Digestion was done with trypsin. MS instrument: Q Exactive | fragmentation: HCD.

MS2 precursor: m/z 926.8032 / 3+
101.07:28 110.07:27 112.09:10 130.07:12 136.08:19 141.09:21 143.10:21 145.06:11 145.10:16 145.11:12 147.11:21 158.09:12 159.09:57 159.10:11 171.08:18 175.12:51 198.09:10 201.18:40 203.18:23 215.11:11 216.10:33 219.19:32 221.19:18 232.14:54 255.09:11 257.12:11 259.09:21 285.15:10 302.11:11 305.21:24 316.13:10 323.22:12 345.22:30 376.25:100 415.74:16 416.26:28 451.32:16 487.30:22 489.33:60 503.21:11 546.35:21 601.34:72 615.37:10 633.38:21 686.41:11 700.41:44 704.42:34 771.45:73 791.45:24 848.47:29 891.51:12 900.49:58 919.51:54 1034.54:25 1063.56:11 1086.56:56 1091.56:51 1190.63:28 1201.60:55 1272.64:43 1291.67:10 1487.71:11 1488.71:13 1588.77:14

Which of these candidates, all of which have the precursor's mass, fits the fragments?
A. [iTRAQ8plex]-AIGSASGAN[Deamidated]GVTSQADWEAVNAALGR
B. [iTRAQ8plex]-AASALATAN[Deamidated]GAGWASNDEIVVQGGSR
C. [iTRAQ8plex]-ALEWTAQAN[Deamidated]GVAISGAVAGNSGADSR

Option: A; peptide: [iTRAQ8plex]-AIGSASGAN[Deamidated]GVTSQADWEAVNAALGR.

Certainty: 0.99
Assignments:
m/z 101.07: imm Q
m/z 112.09: imm R-NH3
m/z 145.06: GS internal
m/z 158.09: y_1-NH3
m/z 159.09: imm W
m/z 175.12: y_1
m/z 198.09: SQ-H2O internal
m/z 215.11: y_2-NH3
m/z 216.10: SQ internal
m/z 232.14: y_2
m/z 257.12: NAA internal
m/z 285.15: AVN internal
m/z 302.11: DW internal
m/z 305.21: whole tag
m/z 316.13: WE internal
m/z 345.22: y_3
m/z 376.25: b_1
m/z 416.26: y_4
m/z 487.30: y_5
m/z 489.33: b_2
m/z 546.35: b_3
m/z 601.34: y_6
m/z 615.37: b_4-H2O
m/z 633.38: b_4
m/z 686.41: b_5-H2O
m/z 700.41: y_7
m/z 704.42: b_5
m/z 771.45: y_8
m/z 791.45: b_6
m/z 848.47: b_7
m/z 891.51: a_8
m/z 900.49: y_9
m/z 919.51: b_8
m/z 1034.54: b_9
m/z 1063.56: a_10
m/z 1086.56: y_10
m/z 1091.56: b_10
m/z 1190.63: b_11
m/z 1201.60: y_11
m/z 1272.64: y_12
m/z 1291.67: b_12
m/z 1487.71: y_14
m/z 1488.71: y_14 isotope
m/z 1588.77: y_15